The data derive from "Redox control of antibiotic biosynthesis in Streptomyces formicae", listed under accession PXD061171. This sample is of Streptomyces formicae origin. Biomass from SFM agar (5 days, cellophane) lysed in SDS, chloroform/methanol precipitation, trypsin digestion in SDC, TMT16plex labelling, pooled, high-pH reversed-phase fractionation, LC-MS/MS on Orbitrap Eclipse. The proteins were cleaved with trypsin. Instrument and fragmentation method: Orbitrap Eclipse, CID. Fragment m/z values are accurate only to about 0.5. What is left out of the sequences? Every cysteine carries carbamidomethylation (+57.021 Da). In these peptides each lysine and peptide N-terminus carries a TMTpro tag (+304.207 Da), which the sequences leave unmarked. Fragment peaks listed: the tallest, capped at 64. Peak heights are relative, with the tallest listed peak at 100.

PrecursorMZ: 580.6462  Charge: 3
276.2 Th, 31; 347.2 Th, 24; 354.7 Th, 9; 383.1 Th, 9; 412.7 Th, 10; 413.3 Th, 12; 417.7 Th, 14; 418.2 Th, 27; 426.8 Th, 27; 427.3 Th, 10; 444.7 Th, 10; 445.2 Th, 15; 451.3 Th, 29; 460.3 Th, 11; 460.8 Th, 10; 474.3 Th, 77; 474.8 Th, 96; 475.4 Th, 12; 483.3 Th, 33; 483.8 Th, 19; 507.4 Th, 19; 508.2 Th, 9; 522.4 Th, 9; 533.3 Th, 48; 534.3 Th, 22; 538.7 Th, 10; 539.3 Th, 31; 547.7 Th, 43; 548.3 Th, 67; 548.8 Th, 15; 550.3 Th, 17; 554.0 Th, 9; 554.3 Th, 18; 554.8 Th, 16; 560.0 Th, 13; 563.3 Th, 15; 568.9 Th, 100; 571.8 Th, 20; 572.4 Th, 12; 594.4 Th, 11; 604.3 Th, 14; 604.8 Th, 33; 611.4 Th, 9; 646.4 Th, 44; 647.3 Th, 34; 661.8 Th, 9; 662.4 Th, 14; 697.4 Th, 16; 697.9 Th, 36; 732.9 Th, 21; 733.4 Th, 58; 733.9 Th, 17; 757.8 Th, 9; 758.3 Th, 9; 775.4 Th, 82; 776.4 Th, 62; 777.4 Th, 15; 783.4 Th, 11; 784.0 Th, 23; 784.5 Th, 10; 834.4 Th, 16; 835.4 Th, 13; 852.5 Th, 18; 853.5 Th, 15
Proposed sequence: FAAGGGSIELDAATR (confident, 99%)
Modified residues: only the fixed ones
Chemical formula: C69[13C]7H123N19[15N]2O25
Calculated mass: 1738.9175 Da
Precursor mass error: -0.4 ppm
Bonds covered: 9 of 14
Protein match: DUF2252 domain-containing protein (KY5_2043, A0A291Q5P5)
Residues: 206-220
Protein's organism: Streptomyces formicae
Order not fixed by the main ion series: F1-A3, G4-S7
Peaks accounted for: [(276.2, "y2"), (347.2, "y3"), (418.2, "y4"), (426.8, "b7++"), (444.7, "y8++"), (474.3, "b8-H2O++"), (483.3, "b8++"), (533.3, "y5"), (534.3, "y5 13C"), (548.3, "b9++"), (594.4, "b3"), (604.8, "b10++"), (646.4, "y6"), (661.8, "b11++"), (697.4, "b12++"), (733.4, "b13++"), (775.4, "y7"), (783.4, "b14++"), (834.4, "b7-H2O"), (852.5, "b7")]